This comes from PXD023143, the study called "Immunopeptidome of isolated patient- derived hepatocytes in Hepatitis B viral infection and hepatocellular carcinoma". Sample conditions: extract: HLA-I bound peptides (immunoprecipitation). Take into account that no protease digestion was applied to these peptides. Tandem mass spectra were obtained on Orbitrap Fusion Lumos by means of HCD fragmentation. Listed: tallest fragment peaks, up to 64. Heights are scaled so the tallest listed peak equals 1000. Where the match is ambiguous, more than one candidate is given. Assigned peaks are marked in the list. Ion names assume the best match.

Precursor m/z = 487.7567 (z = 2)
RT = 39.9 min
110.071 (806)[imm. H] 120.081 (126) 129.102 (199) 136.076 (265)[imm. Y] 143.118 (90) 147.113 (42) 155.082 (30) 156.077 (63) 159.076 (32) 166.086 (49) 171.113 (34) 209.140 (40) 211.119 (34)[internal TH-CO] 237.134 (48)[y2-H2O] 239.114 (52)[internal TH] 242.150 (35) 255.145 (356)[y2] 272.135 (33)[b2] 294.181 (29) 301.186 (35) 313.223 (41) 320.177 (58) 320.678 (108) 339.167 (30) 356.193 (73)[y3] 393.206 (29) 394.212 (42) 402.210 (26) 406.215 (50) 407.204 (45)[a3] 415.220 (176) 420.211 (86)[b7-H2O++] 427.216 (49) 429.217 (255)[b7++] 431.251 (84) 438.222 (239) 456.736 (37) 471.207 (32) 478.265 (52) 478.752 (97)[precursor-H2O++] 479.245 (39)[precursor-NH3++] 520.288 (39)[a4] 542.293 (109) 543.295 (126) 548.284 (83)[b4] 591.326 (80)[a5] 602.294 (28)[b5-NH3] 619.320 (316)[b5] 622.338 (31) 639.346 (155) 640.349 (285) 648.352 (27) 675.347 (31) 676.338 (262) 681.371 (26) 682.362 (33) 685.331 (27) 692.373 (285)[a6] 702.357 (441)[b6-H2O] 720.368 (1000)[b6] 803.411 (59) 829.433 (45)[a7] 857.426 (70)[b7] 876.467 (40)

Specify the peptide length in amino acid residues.
It has 8 residues.

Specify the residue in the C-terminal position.
The residue is valine (V).

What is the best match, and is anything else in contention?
{"RDYLATHV": 0.99}

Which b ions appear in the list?
b2, b4, b5, b6 and b7.

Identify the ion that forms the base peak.
For m/z 720.368, the assignment is b6: the first 6 residues (RDYLAT), charge 1+.

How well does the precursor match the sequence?
m/z calculated: 487.7563. Resulting error: +0.7 ppm.

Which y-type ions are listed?
y2 and y3.